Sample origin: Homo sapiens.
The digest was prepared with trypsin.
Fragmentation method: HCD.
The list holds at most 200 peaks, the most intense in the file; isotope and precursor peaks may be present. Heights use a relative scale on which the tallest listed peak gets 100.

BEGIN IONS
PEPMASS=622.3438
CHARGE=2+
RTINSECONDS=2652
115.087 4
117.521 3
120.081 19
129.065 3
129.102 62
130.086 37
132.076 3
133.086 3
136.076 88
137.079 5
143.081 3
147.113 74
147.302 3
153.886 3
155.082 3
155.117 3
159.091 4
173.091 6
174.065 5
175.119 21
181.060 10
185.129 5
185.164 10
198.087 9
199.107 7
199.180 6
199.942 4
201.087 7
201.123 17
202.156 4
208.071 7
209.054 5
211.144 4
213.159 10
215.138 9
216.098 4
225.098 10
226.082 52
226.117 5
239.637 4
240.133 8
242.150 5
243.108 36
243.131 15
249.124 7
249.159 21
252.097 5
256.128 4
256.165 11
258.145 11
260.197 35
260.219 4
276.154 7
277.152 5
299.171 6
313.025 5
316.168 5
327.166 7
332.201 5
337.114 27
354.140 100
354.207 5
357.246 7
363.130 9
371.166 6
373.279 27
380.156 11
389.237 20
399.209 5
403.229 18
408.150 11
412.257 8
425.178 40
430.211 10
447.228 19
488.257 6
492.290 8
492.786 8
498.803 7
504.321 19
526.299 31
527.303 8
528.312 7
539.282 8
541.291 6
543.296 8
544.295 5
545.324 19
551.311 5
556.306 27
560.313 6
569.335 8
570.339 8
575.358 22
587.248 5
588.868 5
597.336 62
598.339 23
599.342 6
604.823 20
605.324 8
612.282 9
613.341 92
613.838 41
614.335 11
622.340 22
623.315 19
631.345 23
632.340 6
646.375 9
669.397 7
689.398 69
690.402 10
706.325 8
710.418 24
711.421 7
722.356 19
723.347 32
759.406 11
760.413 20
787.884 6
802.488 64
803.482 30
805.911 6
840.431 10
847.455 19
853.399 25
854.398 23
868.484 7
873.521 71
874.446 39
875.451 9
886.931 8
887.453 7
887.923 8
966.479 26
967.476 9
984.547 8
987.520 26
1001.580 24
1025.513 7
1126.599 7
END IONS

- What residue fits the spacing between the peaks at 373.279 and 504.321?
  Observed difference: 131.042. Matching residue: methionine (M). Residue mass: 131.040.

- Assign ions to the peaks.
  147.113 (y(1)), 260.197 (y(2)), 373.279 (y(3)), 504.321 (y(4)), 575.358 (y(5)), 689.398 (y(6)), 802.488 (y(7)), 873.521 (y(8)), 1001.580 (y(9)), 243.108 (b(2)), 371.166 (b(3)), 129.102 (y(1)-18), 130.086 (y(1)-17), 984.547 (y(9)-17), 225.098 (b(2)-18), 226.082 (b(2)-17), 354.140 (b(3)-17), 425.178 (b(4)-17), 722.356 (b(7)-18), 723.347 (b(7)-17), 853.399 (b(8)-18), 966.479 (b(9)-18), 613.341 (p-18(2+)), 622.340 (p(2+)), 185.129 (int AL), 299.171 (int ALN), 316.168 (int AML), 430.211 (int LNAM), 613.838 (p-18(2+) iso1), 614.335 (p-18(2+) iso2), 690.402 (y(6) iso1), 854.398 (b(8)-18 iso1), 967.476 (b(9)-18 iso1)

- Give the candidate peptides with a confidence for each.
  QNQALNAMLIK [99%]

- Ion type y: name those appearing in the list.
  y1, y2, y3, y4, y5, y6, y7, y8 and y9.

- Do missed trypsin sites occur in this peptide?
  No missed sites.

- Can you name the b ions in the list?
  b2 and b3.

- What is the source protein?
  CDK5 regulatory subunit-associated protein 2 (CDK5RAP2, Q96SN8), residues 1458 to 1468.